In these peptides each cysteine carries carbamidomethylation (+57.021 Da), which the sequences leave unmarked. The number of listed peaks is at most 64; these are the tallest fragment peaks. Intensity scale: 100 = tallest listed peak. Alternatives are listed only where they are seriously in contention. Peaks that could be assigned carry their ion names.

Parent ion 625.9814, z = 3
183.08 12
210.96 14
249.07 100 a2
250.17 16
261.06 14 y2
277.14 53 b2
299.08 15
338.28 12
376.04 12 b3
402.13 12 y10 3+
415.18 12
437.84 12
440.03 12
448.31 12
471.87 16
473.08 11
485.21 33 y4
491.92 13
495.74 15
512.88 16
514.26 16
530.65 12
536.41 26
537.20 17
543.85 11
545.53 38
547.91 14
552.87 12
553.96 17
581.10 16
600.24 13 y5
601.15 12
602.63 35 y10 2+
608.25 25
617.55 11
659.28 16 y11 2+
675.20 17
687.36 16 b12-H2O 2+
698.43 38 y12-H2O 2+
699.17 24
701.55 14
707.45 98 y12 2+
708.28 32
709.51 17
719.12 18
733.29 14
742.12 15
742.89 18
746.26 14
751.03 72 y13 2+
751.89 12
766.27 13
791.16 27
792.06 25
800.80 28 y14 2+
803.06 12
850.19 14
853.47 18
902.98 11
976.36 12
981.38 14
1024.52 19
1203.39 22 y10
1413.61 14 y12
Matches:
1. IYVSPLTQM[+15.9949]NLDSHNK | 99%
Formula: C81H130N22O27S
Calculated monoisotopic mass: 1874.9196 Da
Backbone bonds with an ion: 8 of 15
Protein: Phosphoribulokinase/uridine kinase family protein (HMPREF0389_00116, D6GRB1)
Neutral mass: 1874.922 Da
Order not shown by the fragments: I1-Y2, T7-L11, S13-H14, N15-K16

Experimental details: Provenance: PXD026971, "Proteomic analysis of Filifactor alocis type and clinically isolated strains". Sample species: Filifactor alocis. Sample details: material: cells; medium: fastidious anaerobe agar; time: 3 days; extract: tryptic digest (PreOmics iST). Cleaved with trypsin. Note that the data were acquired on Orbitrap Fusion with HCD fragmentation. Fragment tolerance: 0.5 m/z.